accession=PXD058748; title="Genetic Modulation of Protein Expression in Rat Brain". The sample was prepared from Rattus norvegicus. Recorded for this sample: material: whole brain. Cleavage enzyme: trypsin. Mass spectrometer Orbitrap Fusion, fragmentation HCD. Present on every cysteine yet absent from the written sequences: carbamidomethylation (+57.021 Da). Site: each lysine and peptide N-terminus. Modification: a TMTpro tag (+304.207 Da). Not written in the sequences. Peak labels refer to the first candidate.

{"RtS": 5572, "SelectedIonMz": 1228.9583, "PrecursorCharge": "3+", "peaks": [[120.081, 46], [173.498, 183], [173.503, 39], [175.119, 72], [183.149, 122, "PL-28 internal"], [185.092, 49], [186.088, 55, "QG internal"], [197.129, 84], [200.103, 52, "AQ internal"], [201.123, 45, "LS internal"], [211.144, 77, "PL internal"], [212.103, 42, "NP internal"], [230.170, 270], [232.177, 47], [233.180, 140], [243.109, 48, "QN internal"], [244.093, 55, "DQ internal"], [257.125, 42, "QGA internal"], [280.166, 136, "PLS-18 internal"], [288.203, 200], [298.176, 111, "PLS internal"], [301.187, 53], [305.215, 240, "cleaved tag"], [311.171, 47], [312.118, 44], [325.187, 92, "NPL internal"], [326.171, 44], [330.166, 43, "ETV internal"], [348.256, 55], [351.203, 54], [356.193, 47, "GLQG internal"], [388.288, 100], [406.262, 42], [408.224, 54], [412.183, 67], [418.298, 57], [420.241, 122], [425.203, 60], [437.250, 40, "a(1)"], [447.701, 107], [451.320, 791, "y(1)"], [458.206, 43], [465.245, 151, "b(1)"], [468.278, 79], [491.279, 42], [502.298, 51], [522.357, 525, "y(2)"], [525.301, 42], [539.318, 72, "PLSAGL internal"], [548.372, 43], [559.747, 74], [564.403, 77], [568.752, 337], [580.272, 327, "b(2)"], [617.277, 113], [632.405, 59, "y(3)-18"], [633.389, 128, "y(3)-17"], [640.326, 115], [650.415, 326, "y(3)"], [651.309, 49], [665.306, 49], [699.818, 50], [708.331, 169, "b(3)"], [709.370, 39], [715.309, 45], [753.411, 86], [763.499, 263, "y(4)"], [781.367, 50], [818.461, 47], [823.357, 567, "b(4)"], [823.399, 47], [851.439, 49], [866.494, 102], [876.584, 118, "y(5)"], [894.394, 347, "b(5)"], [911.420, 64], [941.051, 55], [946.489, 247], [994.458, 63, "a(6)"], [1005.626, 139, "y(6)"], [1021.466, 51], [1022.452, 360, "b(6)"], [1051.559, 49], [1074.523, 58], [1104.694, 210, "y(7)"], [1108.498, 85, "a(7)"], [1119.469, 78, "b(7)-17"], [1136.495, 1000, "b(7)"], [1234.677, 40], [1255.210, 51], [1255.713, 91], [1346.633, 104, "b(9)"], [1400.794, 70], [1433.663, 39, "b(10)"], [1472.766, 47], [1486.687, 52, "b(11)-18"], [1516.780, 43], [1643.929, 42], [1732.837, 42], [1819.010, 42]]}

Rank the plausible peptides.
#1 CDQDAQNPLSAGLQGACLM(ox)ETVELLQAK: 0.99